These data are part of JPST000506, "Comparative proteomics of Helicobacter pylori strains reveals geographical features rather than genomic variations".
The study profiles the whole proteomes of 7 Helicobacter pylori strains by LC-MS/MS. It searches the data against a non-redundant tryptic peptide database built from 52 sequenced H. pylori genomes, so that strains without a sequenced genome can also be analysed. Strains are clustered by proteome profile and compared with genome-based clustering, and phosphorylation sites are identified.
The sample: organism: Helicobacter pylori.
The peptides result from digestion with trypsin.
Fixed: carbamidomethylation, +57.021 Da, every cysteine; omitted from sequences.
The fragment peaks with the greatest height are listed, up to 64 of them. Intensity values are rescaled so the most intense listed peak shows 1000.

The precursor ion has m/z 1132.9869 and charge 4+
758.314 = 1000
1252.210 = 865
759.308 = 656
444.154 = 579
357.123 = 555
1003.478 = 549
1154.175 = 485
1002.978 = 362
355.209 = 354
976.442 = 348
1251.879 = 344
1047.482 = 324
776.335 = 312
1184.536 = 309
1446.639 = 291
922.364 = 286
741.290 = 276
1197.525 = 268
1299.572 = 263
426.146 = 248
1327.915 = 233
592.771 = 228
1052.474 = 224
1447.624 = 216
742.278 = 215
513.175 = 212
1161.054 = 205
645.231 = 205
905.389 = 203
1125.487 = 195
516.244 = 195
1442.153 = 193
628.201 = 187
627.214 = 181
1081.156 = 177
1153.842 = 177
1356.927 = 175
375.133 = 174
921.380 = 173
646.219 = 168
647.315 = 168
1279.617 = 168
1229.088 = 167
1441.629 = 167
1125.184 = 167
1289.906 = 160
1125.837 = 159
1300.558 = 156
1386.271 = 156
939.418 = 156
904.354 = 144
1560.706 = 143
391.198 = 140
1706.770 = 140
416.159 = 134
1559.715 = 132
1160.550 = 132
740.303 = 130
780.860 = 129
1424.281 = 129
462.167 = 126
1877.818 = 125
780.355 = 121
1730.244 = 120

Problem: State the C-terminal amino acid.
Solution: Residue: lysine (K).

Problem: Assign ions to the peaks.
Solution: 758.314 [b7-H2O], 1252.210 [b33³⁺+i], 759.308 [b7-NH3], 444.154 [b4-H2O], 357.123 [b3-H2O], 1003.478 [y18²⁺+i], 1154.175 [y30³⁺+i], 1002.978 [y18²⁺], 355.209 [y3], 976.442 [y8], 1251.879 [b33³⁺], 1047.482 [y9], 776.335 [b7], 1184.536 [y10], 1446.639 [y12], 922.364 [b8-NH3], 1197.525 [y31³⁺], 1299.572 [y11], 592.771 [y10²⁺], 1161.054 [y21²⁺+i], 645.231 [b6-H2O], 905.389 [y7], 1081.156 [y28³⁺], 1153.842 [y30³⁺], 375.133 [b3], 921.380 [b8-H2O], 646.219 [b6-NH3], 647.315 [y5], 1279.617 [y23²⁺], 1229.088 [y22²⁺], 1560.706 [y13+i], 391.198 [NLY internal], 1706.770 [y14], 1559.715 [y13], 1160.550 [y21²⁺], 780.860 [y13²⁺+i], 462.167 [b4], 780.355 [y13²⁺], 1730.244 [y30²⁺]

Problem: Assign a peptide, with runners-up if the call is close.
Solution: EMNSSNLYMSMSSWCYTHSLDGAGLFLFDHAAEEYEHAK
Reliability: secure, 99%
Close rivals: none close

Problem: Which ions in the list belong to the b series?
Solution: b3, b4, b7 and b33.

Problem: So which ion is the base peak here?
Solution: The ion at m/z 758.314 is b7-H2O, corresponding to the first 7 residues (EMNSSNL), charge 1+ after loss of water.

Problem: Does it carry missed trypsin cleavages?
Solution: The peptide contains none.